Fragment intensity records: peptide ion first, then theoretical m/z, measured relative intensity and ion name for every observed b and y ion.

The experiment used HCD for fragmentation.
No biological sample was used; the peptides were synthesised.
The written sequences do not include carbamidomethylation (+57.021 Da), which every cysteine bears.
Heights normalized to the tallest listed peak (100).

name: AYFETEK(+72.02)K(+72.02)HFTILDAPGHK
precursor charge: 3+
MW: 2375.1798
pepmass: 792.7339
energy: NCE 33
m/z              rel. int. (%)    ion
==================================================
147.113          23               y1
235.108          95               b2
255.145          2                y5^2
284.172          22               y2
341.193          10               y3
382.176          19               b3
438.246          100              y4
509.283          81               y5
511.219          5                b4
612.266          3                b5
618.330          11               y11^2
624.310          33               y6
718.388          15               y12^2
737.394          35               y7
818.446          30               y13^2
850.478          24               y8
882.968          22               y14^2
933.491          79               y15^2
951.526          40               y9
998.013          45               y16^2
1071.547         62               y17^2
1098.594         41               y10
1235.653         49               y11
1435.769         10               y12
$$$$

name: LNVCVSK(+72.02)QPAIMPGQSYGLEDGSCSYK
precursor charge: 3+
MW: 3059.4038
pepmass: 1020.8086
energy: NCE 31
m/z              rel. int. (%)    ion
==================================================
147.113          100              y1
228.134          95               b2
310.176          11               y2
327.203          51               b3
397.208          32               y3
549.784          4                b9^2
641.845          17               b11^2
701.292          45               y6
775.825          21               y14^2
784.402          3                b14^2
1058.446         4                y9
1058.532         16               b19^2
1115.467         17               y10
1169.598         5                b10
1209.077         9                b22^2
1367.611         27               y24^2
1550.643         7                y14
1567.797         38               b14
1695.856         9                b15
2002.973         7                b18
$$$$

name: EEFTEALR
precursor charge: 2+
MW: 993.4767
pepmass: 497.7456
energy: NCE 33
m/z              rel. int. (%)    ion
==================================================
175.119          100              y1
259.092          12               b2
288.203          14               y2
359.240          37               y3
488.283          41               y4
589.330          58               y5
736.399          46               y6
$$$$